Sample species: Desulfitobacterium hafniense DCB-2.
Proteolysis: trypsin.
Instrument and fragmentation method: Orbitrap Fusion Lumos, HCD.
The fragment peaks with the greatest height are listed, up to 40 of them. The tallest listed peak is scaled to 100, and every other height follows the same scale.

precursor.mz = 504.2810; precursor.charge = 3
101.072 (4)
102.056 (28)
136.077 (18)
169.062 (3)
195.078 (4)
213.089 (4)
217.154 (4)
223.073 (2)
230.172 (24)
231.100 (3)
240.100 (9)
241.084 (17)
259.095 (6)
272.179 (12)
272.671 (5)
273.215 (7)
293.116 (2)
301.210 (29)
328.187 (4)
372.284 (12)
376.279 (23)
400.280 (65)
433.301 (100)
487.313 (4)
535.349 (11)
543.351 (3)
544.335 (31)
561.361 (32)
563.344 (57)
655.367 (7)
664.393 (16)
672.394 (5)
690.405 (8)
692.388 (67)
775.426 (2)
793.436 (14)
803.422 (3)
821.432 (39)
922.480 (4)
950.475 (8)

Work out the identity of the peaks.
| m/z | ion |
|---|---|
| 376.279 | y1 +K(tmt) |
| 433.301 | y2 +G |
| 217.154 | y2^2 |
| 561.361 | y3 +Q |
| 690.405 | y4 +E |
| 301.210 | b1 +(tmt)-A |
| 400.280 | b2 +V |
| 563.344 | b3 +Y |
| 692.388 | b4 +E |
| 821.432 | b5 +E |
| 950.475 | b6 +E |
| 543.351 | y3-18 |
| 544.335 | y3-17 |
| 272.671 | y3-17^2 |
| 672.394 | y4-18 |
| 803.422 | b5-18 |
| 273.215 | a1 |
| 372.284 | a2 |
| 535.349 | a3 |
| 664.393 | a4 |
| 793.436 | a5 |
| 922.480 | a6 |
| 231.100 | internal-EE-28 |
| 241.084 | internal-EE-18 |
| 259.095 | internal-EE |
| 293.116 | internal-YE |
| 101.072 | immonium Q |
| 102.056 | immonium E |
| 136.077 | immonium Y |
| 230.172 | intact tag |

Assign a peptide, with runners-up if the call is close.
(tmt)-AVYEEEQGK(tmt)
Assignment confidence: confident, 99%